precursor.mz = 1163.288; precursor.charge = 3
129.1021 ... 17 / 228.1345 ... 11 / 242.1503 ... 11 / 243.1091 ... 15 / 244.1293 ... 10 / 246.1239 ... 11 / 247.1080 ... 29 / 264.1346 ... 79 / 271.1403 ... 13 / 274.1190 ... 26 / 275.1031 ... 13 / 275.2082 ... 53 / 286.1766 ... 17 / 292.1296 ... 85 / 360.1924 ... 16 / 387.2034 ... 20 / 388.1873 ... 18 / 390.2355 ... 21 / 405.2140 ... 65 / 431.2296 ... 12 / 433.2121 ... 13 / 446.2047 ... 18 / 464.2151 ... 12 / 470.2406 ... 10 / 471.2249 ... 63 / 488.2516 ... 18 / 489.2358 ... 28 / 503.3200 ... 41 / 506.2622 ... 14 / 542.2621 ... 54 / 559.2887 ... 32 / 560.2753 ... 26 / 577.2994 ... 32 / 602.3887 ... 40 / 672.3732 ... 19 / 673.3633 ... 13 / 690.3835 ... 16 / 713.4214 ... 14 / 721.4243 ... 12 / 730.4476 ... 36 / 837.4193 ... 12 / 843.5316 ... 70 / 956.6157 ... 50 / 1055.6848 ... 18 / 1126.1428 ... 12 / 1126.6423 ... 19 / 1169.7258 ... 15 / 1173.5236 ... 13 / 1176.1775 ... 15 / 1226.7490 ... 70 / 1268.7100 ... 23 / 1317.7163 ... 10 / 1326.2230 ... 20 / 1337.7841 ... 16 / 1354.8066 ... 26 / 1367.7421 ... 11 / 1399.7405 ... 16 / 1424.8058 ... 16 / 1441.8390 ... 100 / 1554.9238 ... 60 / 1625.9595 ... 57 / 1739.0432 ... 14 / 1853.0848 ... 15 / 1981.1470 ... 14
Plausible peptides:
1. QYITAIM(ox)N(deam)GEVNGVQNLALSQGNVILQVLDKK | more likely than not
2. QYITAIM(ox)NGEVN(deam)GVQNLALSQGNVILQVLDKK | less likely
The peaks do not settle the modification site.
Fragment ions (first sequence): 129.1021 is y1-H2O, 228.1345 is int. VQ, 242.1503 is int. LQ, 243.1091 is int. QN, 244.1293 is int. DK, 264.1346 is a2, 271.1403 is int. VNG, 274.1190 is b2-H2O, 275.1031 is b2-NH3, 275.2082 is y2, 286.1766 is int. ITA, 292.1296 is b2, 387.2034 is b3-H2O, 388.1873 is b3-NH3, 390.2355 is y3, 405.2140 is b3, 433.2121 is int. TAIM(ox), 488.2516 is b4-H2O, 489.2358 is b4-NH3, 503.3200 is y4, 506.2622 is b4, 559.2887 is b5-H2O, 560.2753 is b5-NH3, 577.2994 is b5, 602.3887 is y5, 672.3732 is b6-H2O, 673.3633 is b6-NH3, 690.3835 is b6, 713.4214 is y6-NH3, 721.4243 is y13 2+, 730.4476 is y6, 837.4193 is b7, 843.5316 is y7, 956.6157 is y8, 1055.6848 is y9, 1126.1428 is y21 2+, 1126.6423 is y21 2+ isotope, 1169.7258 is y10, 1226.7490 is y11, 1268.7100 is y24 2+, 1317.7163 is y25-NH3 2+, 1326.2230 is y25 2+, 1337.7841 is y12-NH3, 1354.8066 is y12, 1367.7421 is y26-CH4SO 2+, 1399.7405 is y26 2+, 1424.8058 is y13-NH3, 1441.8390 is y13, 1554.9238 is y14, 1625.9595 is y15, 1739.0432 is y16, 1853.0848 is y17, 1981.1470 is y18

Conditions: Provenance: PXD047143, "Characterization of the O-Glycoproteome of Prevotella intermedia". Species sampled: Prevotella intermedia ATCC 25611 = DSM 20706. Sample details: strain: ATCC 25611. The digest was prepared with trypsin. The spectra were recorded on Orbitrap Fusion Lumos.